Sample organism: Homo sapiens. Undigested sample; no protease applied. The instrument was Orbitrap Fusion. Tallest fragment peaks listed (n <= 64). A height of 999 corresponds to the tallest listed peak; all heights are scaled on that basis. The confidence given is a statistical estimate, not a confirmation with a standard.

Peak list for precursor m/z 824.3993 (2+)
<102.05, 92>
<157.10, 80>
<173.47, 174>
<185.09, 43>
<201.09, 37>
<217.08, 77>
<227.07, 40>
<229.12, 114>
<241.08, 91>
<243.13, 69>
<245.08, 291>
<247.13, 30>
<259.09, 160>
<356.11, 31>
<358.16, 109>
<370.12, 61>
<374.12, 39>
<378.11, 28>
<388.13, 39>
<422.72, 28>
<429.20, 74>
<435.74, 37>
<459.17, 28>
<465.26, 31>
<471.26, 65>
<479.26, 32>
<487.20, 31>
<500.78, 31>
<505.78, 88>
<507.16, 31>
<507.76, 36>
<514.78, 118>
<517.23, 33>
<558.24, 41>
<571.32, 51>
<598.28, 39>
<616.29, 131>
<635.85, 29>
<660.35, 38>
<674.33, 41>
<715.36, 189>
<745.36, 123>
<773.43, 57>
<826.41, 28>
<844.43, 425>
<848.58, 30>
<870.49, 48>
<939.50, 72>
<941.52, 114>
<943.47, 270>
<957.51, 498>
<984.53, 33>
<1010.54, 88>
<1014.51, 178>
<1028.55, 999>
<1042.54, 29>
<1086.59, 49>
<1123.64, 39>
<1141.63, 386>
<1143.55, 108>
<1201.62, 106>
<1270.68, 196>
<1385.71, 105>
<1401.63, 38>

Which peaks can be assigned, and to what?
b11	1028.55
b10	957.51
b9	844.43
b12	1141.63
y2-H2O	245.08
b13	1270.68
b8	745.36
b11++	514.78
int LED	358.16
b14	1385.71
imm. E	102.05
b11-H2O++	505.78
b11-H2O	1010.54
a2	157.10
int ALED	429.20
b10-H2O	939.50
int LE	243.13
b12++	571.32
b2	185.09
b7	674.33
int EDE	374.12
b10++	479.26
y4	507.16
int EDE-H2O	356.11
int LEDE	487.20
b13++	635.85
b9++	422.72
y3	378.11

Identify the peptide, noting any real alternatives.
SPPGPHTAVLALEDED
Chance of being right: 99%
Not ruled out: n/a

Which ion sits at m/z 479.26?
The peak at m/z 479.26 belongs to b10++, i.e. the first 10 residues (SPPGPHTAVL), charge 2+.

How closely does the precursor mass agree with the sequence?
Compared with the calculated m/z (824.3967), the error amounts to +3.2 ppm.

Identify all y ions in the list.
y3 and y4.